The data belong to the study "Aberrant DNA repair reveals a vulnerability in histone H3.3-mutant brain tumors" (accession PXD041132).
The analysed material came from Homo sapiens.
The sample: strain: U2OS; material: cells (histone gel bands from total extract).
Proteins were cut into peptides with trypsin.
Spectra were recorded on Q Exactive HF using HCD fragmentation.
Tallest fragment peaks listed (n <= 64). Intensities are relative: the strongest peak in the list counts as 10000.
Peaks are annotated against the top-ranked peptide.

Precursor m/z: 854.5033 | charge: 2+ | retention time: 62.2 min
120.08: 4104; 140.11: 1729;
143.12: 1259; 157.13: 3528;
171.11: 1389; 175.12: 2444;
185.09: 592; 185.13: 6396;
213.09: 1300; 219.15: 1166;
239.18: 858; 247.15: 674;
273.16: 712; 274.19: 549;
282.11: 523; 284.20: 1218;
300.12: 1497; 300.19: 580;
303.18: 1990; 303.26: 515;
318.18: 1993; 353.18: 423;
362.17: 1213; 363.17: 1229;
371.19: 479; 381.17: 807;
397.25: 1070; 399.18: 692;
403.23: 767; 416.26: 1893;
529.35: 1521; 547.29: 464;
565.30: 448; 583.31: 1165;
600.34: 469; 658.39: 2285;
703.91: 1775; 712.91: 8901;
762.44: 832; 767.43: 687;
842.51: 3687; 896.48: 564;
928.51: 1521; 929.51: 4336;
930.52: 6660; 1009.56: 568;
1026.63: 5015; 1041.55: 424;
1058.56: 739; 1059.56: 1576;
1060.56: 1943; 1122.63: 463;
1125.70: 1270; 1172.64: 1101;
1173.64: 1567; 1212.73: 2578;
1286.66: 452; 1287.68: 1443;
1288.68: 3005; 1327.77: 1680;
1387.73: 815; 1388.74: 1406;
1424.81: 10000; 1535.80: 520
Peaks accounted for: 1424.81 = y11, 712.91 = y11++, 185.13 = b2, 1026.63 = y7, 842.51 = y6, 157.13 = a2, 1212.73 = y9, 175.12 = y1, 658.39 = y5, 303.18 = y2, 416.26 = y3, 703.91 = y11-H2O++, 1327.77 = y10, 529.35 = y4, 300.12 = internal PDS, 213.09 = internal PD, 1125.70 = y8, 284.20 = b3, 583.31 = b6, 762.44 = y12++, 767.43 = internal PDSVK[+56.0262]K[+56.0262], 185.09 = internal PD-CO, 282.11 = internal PDS-H2O, 565.30 = b6-H2O
Sequences that fit:
  ALVPDSVK[+56.0262]K[+56.0262]ELLQR: 0.90
Mods: propionylation on K8 and propionylation on K9
Molecular formula: C77H134N20O23
Precursor error: -0.6 ppm
Bond coverage: 12 of 13
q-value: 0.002
From protein: Transcription and mRNA export factor ENY2 (ENY2, Q9NPA8)
Position in protein: 77-90
Taxon: Homo sapiens
Observed mass: 1706.992 Da
Order not shown by the fragments: A1-L2